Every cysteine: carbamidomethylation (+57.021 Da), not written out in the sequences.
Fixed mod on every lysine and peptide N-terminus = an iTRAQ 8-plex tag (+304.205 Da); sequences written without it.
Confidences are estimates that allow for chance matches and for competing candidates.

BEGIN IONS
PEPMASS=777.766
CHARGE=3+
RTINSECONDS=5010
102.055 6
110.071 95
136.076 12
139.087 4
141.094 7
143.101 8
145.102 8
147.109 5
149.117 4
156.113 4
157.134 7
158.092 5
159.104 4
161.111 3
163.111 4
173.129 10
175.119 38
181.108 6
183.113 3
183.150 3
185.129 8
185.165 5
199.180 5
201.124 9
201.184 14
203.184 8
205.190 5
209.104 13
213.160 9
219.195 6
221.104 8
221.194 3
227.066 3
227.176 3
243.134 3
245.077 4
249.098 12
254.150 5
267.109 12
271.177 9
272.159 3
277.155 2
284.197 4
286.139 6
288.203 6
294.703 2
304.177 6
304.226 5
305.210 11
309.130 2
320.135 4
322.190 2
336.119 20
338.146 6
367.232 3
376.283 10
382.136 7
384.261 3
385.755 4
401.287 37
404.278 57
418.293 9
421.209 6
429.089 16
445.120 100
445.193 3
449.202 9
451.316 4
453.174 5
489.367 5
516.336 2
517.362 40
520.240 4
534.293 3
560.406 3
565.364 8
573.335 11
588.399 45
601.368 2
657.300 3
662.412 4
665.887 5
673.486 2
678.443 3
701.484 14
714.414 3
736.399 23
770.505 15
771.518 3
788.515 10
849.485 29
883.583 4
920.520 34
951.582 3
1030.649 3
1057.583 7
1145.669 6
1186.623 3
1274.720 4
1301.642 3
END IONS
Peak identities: 175.119 = y1 +R, 288.203 = y2 +I, 401.287 = y3 +I, 573.335 = y5 +GD, 736.399 = y6 +Y, 849.485 = y7 +L, 920.520 = y8 +A, 1057.583 = y9 +H, 1186.623 = y10 +E, 1301.642 = y11 +D, 404.278 = b1 +V, 517.362 = b2 +L, 588.399 = b3 +A, 701.484 = b4 +L, 788.515 = b5 +S, 1030.649 = b7 +LE, 1145.669 = b8 +D, 1274.720 = b9 +E, 158.092 = y1-NH3, 271.177 = y2-NH3, 384.261 = y3-NH3, 770.505 = b5-H2O, 883.583 = b6-H2O, 376.283 = a1, 489.367 = a2, 560.406 = a3, 673.486 = a4, 157.134 = int. LA-CO, 173.129 = int. LS-CO, 181.108 = int. HA-CO, 183.113 = int. LS-H2O, 185.129 = int. LA, 199.180 = int. II-CO, 201.124 = int. LS, 209.104 = int. HA, 227.066 = int. ED-H2O, 227.176 = int. II, 243.134 = int. LE, 245.077 = int. ED, 249.098 = int. EH-H2O, 254.150 = int. ALS-H2O, 267.109 = int. EH, 272.159 = int. ALS, 277.155 = int. LY, 286.139 = int. GDI, 320.135 = int. EHA-H2O, 322.190 = int. HAL, 336.119 = int. YGD, 338.146 = int. EHA, 382.136 = int. DEH, 445.193 = int. SLED, 449.202 = int. LYGD, 453.174 = int. DEHA, 102.055 = imm E, 110.071 = imm H, 136.076 = imm Y, 305.210 = tag ion, 771.518 = b5-H2O iso1
First choice: VLALSLEDEHALYGDIIR 99%
Bond coverage: 15 of 17 | From protein: UDP-GalNAc:beta-1,3-N-acetylgalactosaminyltransferase 1 (B3galnt1, Q6AY39) | Position in protein: 128-145 | Neutral mass: 2330.276 Da

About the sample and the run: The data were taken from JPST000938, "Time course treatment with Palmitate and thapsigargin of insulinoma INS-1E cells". The sample derives from Rattus rattus. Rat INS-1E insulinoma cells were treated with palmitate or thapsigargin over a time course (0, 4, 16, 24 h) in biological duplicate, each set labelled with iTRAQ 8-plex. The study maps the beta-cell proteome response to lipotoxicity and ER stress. Experimental condition: material: INS-1E insulinoma cells; strain: INS-1E. Protease used: trypsin. Which instrument and fragmentation? LTQ Orbitrap Velos and HCD.